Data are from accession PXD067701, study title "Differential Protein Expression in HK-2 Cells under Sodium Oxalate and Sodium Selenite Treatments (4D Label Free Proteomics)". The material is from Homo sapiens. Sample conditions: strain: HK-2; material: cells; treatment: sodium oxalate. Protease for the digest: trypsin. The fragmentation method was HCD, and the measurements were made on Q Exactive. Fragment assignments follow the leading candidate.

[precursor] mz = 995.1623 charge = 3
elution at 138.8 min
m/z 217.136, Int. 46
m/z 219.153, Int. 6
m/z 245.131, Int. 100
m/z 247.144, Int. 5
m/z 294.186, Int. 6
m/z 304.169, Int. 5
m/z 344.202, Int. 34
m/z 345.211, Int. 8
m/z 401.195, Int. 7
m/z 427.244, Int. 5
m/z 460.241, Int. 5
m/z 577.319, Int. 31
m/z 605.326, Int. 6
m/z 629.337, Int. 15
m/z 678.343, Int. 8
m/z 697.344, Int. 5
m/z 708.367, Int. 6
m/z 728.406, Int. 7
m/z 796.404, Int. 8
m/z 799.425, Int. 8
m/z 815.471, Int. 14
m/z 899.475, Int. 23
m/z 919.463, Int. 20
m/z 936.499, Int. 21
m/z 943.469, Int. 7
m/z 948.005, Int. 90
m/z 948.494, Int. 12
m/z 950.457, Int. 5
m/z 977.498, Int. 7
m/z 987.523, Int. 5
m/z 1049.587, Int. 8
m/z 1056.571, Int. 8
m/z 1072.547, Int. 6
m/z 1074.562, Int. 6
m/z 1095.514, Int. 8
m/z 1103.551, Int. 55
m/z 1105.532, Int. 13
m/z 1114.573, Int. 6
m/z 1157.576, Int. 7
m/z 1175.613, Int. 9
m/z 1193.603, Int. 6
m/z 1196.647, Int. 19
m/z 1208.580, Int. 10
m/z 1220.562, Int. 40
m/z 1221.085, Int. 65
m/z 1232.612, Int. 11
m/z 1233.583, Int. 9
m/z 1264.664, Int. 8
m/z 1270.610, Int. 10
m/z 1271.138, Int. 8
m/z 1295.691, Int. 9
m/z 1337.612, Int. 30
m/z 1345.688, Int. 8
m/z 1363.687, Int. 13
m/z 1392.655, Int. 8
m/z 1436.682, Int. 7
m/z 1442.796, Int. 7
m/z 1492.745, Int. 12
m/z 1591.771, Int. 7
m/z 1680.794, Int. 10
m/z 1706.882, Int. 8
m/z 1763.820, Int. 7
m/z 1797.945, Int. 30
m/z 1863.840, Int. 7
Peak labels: y2 +FK 294.186, y4 +PW 577.319, y5 +M 708.367, y7 +PN 919.463, y7++ 460.241, y9 +PS 1103.551, y10 +E 1232.612, y11 +L 1345.688, y16++ 950.457, y21++ 1220.562, b13++ 697.344, b4-H2O 427.244, b20-H2O++ 1072.547
Interpretation: TVPFVPISGWHGDNMLEPSPNMPWFK
Conf.: 90%
Precursor error: +15.2 ppm | Share of listed intensity explained: 20% | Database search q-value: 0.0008 | Protein: Elongation factor 1-alpha 2 (EEF1A2, Q05639) | Protein's organism: Homo sapiens | Measured neutral mass: 2982.465 Da | Peptide ends: one end was not made by the enzyme | Order not shown by the fragments: T1-V5, P6-W10, H11-D13, N14-M15, P18-S19, P20-N21, P23-W24, F25-K26